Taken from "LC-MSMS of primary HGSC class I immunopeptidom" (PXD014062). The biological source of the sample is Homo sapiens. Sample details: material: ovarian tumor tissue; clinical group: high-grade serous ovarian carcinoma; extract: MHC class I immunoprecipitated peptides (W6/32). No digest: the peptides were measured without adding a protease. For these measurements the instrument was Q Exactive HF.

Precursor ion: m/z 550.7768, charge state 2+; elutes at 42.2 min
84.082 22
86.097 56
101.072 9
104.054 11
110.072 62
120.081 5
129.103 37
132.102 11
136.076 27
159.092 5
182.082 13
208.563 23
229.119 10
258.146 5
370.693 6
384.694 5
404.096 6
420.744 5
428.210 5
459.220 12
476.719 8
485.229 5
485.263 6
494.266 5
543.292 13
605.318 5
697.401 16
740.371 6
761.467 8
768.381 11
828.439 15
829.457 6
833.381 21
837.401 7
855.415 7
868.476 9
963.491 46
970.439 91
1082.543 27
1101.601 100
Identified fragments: 86.097 imm(L/I), 110.072 imm(H), 132.102 y1, 136.076 imm(Y), 229.119 y2-NH3, 384.694 b6++, 428.210 b7++, 476.719 b8-NH3++, 485.229 b8++, 605.318 b5, 768.381 b6, 837.401 b7-H2O, 855.415 b7, 963.491 y8
First choice: HPRDVYSNL
ID confidence: 0.99
Mods: none
Formula: C48H73N15O15